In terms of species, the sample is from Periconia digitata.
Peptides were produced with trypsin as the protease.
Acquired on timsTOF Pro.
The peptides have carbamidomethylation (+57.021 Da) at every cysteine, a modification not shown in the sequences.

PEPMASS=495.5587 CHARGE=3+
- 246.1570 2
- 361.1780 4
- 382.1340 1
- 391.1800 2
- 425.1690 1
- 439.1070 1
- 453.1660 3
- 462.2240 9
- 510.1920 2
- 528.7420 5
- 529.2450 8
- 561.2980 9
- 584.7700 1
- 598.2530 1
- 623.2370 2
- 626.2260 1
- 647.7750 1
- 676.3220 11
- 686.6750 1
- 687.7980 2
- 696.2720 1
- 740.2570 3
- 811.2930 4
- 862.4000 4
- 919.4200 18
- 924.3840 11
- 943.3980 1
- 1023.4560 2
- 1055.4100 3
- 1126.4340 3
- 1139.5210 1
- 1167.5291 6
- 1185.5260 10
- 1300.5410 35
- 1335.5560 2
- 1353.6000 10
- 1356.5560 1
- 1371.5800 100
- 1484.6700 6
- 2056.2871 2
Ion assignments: y2 (246.16) | y3 (361.18) | y4 (462.22) | y5 (561.30) | y6 (676.32) | y7 (862.40) | y8 (919.42) | y9^2 (528.74) | y10 (1185.53) | y11 (1300.54) | y12 (1371.58) | b8 (924.38) | b9 (1023.46) | y10-H2O (1167.53) | y12-H2O (1353.60) | prec (1484.67) | int(DEH) (382.13)
Rank 1: LADEHGWDVTDAR (0.99)
Intensity explained: 83%
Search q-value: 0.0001
From protein: Elongation factor 2 (PDIGIT_LOCUS278, A0A9W4XJB9)
Precursor neutral mass: 1483.654 Da
Peptide ends: one end was not made by the enzyme